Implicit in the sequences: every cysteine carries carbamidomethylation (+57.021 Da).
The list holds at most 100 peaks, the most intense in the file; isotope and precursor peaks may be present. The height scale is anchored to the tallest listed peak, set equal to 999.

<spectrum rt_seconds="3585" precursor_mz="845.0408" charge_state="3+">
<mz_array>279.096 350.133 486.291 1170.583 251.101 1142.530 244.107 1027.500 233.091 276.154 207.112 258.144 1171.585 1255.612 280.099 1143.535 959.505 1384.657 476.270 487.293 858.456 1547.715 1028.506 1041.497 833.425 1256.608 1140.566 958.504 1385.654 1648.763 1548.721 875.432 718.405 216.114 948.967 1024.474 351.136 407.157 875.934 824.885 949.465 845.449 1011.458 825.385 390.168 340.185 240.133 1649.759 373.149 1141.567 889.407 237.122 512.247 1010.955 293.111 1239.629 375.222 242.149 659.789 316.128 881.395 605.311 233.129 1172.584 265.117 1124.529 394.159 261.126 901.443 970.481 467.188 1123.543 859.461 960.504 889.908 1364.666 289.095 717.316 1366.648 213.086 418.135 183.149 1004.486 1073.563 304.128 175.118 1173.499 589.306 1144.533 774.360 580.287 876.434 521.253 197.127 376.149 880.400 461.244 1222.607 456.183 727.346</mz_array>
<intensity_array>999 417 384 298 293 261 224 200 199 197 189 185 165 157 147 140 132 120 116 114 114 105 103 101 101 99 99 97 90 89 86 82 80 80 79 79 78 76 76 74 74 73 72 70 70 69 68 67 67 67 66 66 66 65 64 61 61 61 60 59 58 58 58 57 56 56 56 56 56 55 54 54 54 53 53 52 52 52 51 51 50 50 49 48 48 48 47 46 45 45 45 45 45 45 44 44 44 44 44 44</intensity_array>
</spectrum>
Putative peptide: YDAYGWETYEIDGHDLETVEK [99%]
Mods: none; Error: +1.5 ppm; Cleavages seen: 16 of 20; Species: Phaeodactylum tricornutum; Precursor neutral mass: 2532.101 Da; Order not fixed by the main ion series: Y1-D2, G5-W6, D15-L16, E20-K21
Matched peaks:
internal GW-CO: 216.114
internal TY-CO: 237.122
internal GW: 244.107
a(2): 251.101
y(2)-H2O: 258.144
internal TY: 265.117
y(2): 276.154
b(2): 279.096
b(2) M+1: 280.099
internal YE: 293.111
internal WE: 316.128
b(3): 350.133
b(3) M+1: 351.136
internal GWE: 373.149
y(3): 375.222
internal ETY-H2O: 376.149
internal ETY: 394.159
internal DAYG: 407.157
y(4): 476.270
y(5): 605.311
y(13)²⁺: 774.360
y(14)²⁺: 824.885
y(14)²⁺ M+1: 825.385
y(7): 833.425
y(15)-H2O²⁺: 880.400
y(15)²⁺: 889.407
y(15)²⁺ M+1: 889.908
y(8): 970.481
y(17)²⁺: 1010.955
y(17)²⁺ M+1: 1011.458
y(9): 1027.500
y(9) M+1: 1028.506
y(10): 1142.530
y(10) M+1: 1143.535
y(10) M+2: 1144.533
y(11): 1255.612
y(11) M+1: 1256.608
y(12)-H2O: 1366.648
y(12): 1384.657
y(12) M+1: 1385.654
y(13): 1547.715
y(13) M+1: 1548.721
y(14): 1648.763
y(14) M+1: 1649.759
Another precursor seems to contribute: M(ox)LEVNNLACQEAALTGESVPIEK [z=3] - b(2) 261.126, b(3) 390.168, y(4) 486.291, b(6) 717.316, y(8) 858.456, b(8) 901.443, y(9) 959.505

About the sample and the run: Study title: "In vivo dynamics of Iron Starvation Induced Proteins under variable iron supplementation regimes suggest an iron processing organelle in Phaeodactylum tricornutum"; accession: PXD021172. The sample originates from Phaeodactylum tricornutum. Sample conditions: material: cells. The peptides come from proteins digested with trypsin. Acquisition instrument: Q Exactive Plus.